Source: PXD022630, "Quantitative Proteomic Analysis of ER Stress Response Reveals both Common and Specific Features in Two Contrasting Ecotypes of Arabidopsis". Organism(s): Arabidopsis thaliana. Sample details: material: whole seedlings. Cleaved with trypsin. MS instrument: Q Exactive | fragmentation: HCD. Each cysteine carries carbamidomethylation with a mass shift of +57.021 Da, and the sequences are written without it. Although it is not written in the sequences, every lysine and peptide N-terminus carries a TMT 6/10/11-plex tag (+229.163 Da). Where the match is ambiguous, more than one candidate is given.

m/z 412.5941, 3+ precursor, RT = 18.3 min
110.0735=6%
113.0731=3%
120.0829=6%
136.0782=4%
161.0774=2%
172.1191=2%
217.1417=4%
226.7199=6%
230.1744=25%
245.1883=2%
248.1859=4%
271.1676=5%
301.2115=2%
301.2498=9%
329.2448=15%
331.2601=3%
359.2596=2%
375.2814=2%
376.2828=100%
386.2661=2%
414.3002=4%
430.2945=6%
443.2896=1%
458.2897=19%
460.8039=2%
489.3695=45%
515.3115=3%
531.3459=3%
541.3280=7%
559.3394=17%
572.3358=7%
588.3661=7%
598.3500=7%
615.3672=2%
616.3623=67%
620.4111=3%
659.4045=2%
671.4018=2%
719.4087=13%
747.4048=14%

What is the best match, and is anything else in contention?
VETGMIK (near certain, 99%)

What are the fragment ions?
intact tag	230.1744
y2 2+	245.1883
a1	301.2498
b1	329.2448
y1-NH3	359.2596
y1	376.2828
a2	430.2945
b2	458.2897
y2	489.3695
a3	531.3459
b3-H2O	541.3280
b3	559.3394
a4	588.3661
b4-H2O	598.3500
b4	616.3623
y3	620.4111
a5	719.4087
b5	747.4048

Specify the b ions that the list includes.
b1, b2, b3, b4 and b5.

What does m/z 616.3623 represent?
m/z 616.3623 = b4; the first 4 residues (VETG), charge 1+.

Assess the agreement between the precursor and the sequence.
We calculate m/z 412.5860, so the error is +19.7 ppm.